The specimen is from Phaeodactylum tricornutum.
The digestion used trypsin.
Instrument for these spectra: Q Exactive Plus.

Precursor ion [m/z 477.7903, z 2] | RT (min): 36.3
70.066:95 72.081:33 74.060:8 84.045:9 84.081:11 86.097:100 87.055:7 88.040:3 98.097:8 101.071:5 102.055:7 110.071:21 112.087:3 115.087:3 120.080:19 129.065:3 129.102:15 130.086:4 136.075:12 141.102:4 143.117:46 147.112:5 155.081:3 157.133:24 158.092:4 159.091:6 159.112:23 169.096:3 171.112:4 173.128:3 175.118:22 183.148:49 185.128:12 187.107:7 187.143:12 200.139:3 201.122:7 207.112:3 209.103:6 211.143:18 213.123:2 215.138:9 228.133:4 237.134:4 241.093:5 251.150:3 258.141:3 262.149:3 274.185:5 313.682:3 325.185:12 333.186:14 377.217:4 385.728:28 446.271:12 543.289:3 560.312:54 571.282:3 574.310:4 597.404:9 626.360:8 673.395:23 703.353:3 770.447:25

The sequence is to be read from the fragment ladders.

Precursor record: m/z 477.7903 | charge 2+ | neutral mass 953.566 Da.

From a start of water plus a proton (19.018), the y ions read from the C-terminal end:
y1 175.118: +156.100 = R
y2 262.149: +87.031 = S
y3 333.186: +71.037 = A
y4 446.271: +113.085 = L/I
y5 560.312: +114.041 = N
y6 673.395: +113.083 = L/I
y7 770.447: +97.052 = P
From the final y ion to the full peptide (MH+): 184.13 = possibly A + L/I (order not shown)

That gives [184.13]PLNLASR; these steps do not settle the rest. Leu and Ile weigh the same, so both are written L.

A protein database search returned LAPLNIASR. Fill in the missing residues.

184.13 = LA (calculated 184.121)
Its calculated mass is 953.566 Da, and the precursor gives 953.566.

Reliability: high
Annotation:
immonium P: 70.066
immonium L/I: 86.097
immonium N: 87.055
immonium R-17: 112.087
int AP-28: 141.102
a2: 157.133
y1-17: 158.092
int AP: 169.096
y1: 175.118
int PL-28: 183.148
b2: 185.128
int LN-28: 200.139
int PL: 211.143
int LN: 228.133
y2: 262.149
int PLN: 325.185
y3: 333.186
y7-17(2+): 377.217
y7(2+): 385.728
y4: 446.271
y5-17: 543.289
y5: 560.312
y6: 673.395
y7: 770.447